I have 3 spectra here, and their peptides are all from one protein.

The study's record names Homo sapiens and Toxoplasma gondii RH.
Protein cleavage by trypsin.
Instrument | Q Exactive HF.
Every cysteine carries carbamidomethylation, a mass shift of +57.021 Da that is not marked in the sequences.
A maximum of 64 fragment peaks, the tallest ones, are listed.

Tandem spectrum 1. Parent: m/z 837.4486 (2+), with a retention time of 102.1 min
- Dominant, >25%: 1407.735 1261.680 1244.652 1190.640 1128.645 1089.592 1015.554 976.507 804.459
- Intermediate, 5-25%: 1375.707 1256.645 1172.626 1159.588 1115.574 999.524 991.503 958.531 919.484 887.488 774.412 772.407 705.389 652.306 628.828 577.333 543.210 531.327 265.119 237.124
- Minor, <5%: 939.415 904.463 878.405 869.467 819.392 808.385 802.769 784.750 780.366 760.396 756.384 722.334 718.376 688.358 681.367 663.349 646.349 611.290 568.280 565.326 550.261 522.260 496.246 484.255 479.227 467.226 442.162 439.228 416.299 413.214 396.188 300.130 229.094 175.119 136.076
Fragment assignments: y1+ 175.119, internal-NN 229.094, internal-NNA 300.130, b4-NH3+ 396.188, b4+ 413.214, b5-NH3+ 467.226, b5+ 484.255, b6-NH3+ 568.280, y5+ 577.333, b7-NH3+ 681.367, y13++ 688.358, y6+ 705.389, y7+ 804.459, y8+ 919.484, y9+ 976.507, y10+ 1089.592, y11-H2O+ 1172.626, y11+ 1190.640, y12-NH3+ 1244.652, y12+ 1261.680, y13+ 1375.707
Possible identities:
1) ALNNATLGDVQTSLTR [99%]
Probably co-isolated: TYYDIGALQDDRLK [z=2] - b2+ 265.119, y3+ 416.299, y4+ 531.327, b4+ 543.210, y5+ 646.349, y6+ 774.412, y8+ 958.531, y9+ 1015.554, y10+ 1128.645

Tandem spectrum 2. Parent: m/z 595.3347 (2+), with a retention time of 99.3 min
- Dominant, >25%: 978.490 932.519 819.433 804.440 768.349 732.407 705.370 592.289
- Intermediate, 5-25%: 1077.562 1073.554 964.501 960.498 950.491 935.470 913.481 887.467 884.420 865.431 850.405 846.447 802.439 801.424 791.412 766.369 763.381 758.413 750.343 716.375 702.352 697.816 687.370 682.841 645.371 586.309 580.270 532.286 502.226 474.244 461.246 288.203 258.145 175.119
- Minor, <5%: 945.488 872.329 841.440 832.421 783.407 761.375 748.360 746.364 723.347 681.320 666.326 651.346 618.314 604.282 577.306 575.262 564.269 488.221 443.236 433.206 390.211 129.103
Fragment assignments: y1+ 175.119, b3+ 258.145, y3+ 390.211, y4-H2O+ 443.236, y4+ 461.246, y5+ 532.286, y6+ 645.371, y7+ 732.407, y8-H2O+ 801.424, y8+ 819.433, y9+ 932.519
Possible identities:
1) SGILSSIAANTR [99%]
Probably co-isolated: ALEHETSPIVIMATNR [z=3] - b5+ 580.270, y5+ 592.289, b6+ 681.320, y6+ 705.370, y7+ 804.440, b9+ 978.490, b10+ 1077.562

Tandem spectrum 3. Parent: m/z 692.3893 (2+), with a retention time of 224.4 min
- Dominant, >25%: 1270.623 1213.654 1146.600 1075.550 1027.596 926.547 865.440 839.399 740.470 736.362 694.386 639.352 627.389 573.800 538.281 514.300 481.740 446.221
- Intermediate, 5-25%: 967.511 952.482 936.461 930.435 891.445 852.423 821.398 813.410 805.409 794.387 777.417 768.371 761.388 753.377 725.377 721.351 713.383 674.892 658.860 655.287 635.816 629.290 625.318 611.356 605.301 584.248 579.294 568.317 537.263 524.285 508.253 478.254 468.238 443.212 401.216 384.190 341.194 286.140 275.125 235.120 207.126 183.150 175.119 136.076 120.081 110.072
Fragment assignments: y1+ 175.119, b3+ 286.140, y3-NH3+ 384.190, y3+ 401.216, y4+ 514.300, y5+ 627.389, y6+ 740.470, y7+ 926.547, y8+ 1027.596, y10+ 1213.654
Possible identities:
1) GIDATWILLPER [99%]

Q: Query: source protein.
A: phosphatidylserine decarboxylase (BN1205_017140, V5BMG0, Toxoplasma gondii).

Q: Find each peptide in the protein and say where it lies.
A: ALNNATLGDVQTSLTR (91-106), SGILSSIAANTR (411-422), GIDATWILLPER (885-896).

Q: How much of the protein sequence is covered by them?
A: 40 of its 968 residues (4%).